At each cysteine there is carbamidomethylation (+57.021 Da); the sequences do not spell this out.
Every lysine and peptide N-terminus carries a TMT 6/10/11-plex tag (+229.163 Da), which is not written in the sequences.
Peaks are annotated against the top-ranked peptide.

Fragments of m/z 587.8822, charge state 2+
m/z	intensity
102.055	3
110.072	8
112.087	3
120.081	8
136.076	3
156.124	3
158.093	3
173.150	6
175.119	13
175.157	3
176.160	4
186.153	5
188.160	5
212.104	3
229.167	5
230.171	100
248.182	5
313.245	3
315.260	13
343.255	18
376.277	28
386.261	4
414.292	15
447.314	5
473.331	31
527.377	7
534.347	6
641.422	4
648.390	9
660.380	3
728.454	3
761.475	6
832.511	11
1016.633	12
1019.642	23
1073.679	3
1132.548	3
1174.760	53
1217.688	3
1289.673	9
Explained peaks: 376.277 [y1], 447.314 [y2], 534.347 [y3], 648.390 [y4], 761.475 [y5], 832.511 [y6], 343.255 [b1], 414.292 [b2], 527.377 [b3], 641.422 [b4], 728.454 [b5], 315.260 [a1], 1174.760 [parent], 230.171 [tag ion]
Assignment: IALNSAK (high, 99%)
Mods: only the fixed ones
Formula: C47[13C]8H97N11[15N]2O14
Calculated mass: 1173.7487 Da
Backbone bonds with an ion: 6 of 6
From protein: Nuclear apoptosis-inducing factor 1 (NAIF1, Q69YI7)
Position in protein: 222-228
Precursor neutral mass: 1173.750 Da

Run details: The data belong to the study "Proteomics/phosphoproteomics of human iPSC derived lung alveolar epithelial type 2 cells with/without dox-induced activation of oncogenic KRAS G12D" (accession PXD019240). Organism(s): Homo sapiens. Sample details: strain: iPSC line with NKX2-1 GFP and SFTPC tdTomato reporters; material: iPSC-derived alveolar epithelial type 2 cells; genotype: doxycycline-inducible KRAS G12D in AAVS1; extract: whole proteome; tmt mix: doxycycline vs vehicle. Peptides were produced with trypsin as the protease. The measurements were made on Q Exactive HF-X. Multiply charged fragments may be listed at their singly charged m/z, since the data were charge-deconvoluted.